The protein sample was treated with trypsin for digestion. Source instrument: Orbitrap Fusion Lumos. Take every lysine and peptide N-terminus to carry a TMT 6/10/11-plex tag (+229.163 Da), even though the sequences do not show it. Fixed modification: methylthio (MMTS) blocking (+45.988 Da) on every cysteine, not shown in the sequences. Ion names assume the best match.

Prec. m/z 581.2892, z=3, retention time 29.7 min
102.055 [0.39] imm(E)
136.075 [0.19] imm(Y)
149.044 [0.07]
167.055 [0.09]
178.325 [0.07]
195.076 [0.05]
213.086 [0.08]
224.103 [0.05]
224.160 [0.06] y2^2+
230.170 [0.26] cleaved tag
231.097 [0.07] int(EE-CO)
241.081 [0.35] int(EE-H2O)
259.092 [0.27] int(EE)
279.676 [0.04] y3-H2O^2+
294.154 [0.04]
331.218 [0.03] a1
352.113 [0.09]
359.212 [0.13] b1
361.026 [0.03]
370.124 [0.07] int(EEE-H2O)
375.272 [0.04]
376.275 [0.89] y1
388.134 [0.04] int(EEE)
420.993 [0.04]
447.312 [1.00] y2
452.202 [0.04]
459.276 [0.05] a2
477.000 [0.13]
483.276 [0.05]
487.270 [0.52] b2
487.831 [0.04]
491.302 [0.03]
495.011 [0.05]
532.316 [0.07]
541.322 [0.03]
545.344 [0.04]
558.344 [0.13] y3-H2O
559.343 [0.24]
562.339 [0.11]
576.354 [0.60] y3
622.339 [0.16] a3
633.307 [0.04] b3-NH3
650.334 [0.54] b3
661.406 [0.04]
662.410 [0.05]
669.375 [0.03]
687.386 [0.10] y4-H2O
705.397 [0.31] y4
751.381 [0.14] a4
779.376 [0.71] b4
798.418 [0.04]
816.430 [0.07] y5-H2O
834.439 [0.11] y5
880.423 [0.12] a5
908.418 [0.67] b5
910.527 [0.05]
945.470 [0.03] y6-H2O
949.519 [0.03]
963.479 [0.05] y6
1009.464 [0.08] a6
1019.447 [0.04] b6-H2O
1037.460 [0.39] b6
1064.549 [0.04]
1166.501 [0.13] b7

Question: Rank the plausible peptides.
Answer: EQYEEET(+27.99)EAK - strong, 90%

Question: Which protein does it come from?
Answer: Myosin-7 (Myh7, Q91Z83), residues 1345 to 1354.

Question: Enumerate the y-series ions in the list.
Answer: y1, y2, y3, y4, y5 and y6.

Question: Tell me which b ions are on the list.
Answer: b1, b2, b3, b4, b5, b6 and b7.